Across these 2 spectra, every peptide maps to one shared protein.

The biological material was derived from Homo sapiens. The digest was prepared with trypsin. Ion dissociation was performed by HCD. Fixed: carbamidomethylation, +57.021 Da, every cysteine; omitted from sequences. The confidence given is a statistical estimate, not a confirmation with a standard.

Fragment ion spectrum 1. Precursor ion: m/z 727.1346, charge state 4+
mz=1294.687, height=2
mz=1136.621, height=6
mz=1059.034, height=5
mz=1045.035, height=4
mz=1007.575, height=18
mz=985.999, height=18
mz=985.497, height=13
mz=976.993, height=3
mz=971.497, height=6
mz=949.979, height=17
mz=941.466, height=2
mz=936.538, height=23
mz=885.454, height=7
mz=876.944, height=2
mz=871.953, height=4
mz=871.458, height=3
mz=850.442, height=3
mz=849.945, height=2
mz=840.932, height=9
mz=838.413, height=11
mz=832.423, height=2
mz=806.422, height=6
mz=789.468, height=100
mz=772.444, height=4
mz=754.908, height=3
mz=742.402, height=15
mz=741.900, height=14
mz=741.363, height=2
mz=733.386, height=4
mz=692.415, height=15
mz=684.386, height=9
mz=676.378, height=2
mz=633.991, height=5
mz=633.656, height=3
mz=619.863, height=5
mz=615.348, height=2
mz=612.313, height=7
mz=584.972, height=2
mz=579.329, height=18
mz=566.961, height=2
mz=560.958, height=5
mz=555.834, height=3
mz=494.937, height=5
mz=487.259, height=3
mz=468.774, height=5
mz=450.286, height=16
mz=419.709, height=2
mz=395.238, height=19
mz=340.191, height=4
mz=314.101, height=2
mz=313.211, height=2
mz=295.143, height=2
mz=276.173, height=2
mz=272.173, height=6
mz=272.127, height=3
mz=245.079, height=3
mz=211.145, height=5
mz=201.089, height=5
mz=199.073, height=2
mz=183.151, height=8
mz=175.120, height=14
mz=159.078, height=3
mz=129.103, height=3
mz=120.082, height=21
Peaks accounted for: y1 +R at 175.120, y3 +FK at 450.286, y4 +E at 579.329, y5 +L at 692.415, y6 +P at 789.468, y6²⁺ at 395.238, y7 +F at 936.538, y7²⁺ at 468.774, y8 +A at 1007.575, y9 +E at 1136.621, y11 +SA at 1294.687, b2 +RR at 313.211, b9²⁺ at 555.834, b11²⁺ +GA at 619.863, b12²⁺ +E at 684.386, b13²⁺ +D at 741.900, b13³⁺ at 494.937, b14²⁺ +E at 806.422, b15²⁺ +S at 849.945, b15³⁺ at 566.961, b16²⁺ +A at 885.454, b17²⁺ +E at 949.979, b17³⁺ at 633.656, b18²⁺ +A at 985.497, b19²⁺ +F at 1059.034, y6-NH3 at 772.444, b13-NH3²⁺ at 733.386, b15-H2O²⁺ at 840.932, b16-NH3²⁺ at 876.944, b17-NH3²⁺ at 941.466, b18-NH3²⁺ at 976.993, int SA at 159.078, int PL-CO at 183.151, int AE at 201.089, int PL at 211.145, int ED at 245.079, int AEA at 272.127, int FK at 276.173, int PLE at 340.191, int FPLE at 487.259, Imm-F at 120.082, b17³⁺ iso1 at 633.991, b13²⁺ iso1 at 742.402, b15²⁺ iso1 at 850.442, b18²⁺ iso1 at 985.999
First choice: RRPVKVYPNGAEDESAEAFPLEFKR (near certain, 99%)

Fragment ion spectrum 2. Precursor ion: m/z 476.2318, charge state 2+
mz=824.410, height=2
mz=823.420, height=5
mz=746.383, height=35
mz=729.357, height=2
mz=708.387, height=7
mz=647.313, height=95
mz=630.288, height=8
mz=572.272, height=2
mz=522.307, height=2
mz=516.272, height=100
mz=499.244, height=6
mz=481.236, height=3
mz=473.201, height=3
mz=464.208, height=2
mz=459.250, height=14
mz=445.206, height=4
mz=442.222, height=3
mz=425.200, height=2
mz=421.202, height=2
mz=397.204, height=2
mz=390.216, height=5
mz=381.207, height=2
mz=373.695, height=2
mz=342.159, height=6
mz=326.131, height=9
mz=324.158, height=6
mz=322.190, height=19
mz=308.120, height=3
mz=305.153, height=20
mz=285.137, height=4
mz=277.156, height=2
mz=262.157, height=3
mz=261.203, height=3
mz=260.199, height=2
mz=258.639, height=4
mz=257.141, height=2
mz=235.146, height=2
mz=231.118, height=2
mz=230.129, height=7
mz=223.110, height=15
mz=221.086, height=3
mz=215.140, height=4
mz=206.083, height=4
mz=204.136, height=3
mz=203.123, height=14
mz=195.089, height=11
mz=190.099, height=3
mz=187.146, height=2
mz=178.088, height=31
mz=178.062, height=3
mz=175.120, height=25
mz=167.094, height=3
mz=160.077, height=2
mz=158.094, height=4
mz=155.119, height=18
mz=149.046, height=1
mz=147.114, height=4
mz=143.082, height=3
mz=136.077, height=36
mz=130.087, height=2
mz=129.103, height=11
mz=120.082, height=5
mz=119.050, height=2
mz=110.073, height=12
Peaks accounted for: y1 +R at 175.120, y2 +F at 322.190, y3 +H at 459.250, y4 +G at 516.272, y4²⁺ at 258.639, y5 +M at 647.313, y5²⁺ at 324.158, y6 +V at 746.383, y6²⁺ at 373.695, b1 +[Acetyl]-Y at 206.083, b2 +V at 305.153, y1-NH3 at 158.094, y3-NH3 at 442.222, y4-NH3 at 499.244, y5-NH3 at 630.288, y6-NH3 at 729.357, a1 at 178.088, a2 at 277.156, int GH-CO at 167.094, int GH at 195.089, int VM-CO at 203.123, int VM at 231.118, int HF-CO at 257.141, int HF at 285.137, int MGH at 326.131, int GHF at 342.159, int VMGH at 425.200, int MGHF at 473.201, Imm-H at 110.073, Imm-F at 120.082, Imm-Y at 136.077
First choice: [Acetyl]-YVMGHFR (near certain, 99%)

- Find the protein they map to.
  Pro-opiomelanocortin (POMC, P01189).

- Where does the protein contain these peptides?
  YVMGHFR (77-83), RRPVKVYPNGAEDESAEAFPLEFKR (154-178).

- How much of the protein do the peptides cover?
  Covered: 32 of 267 residues = 12%.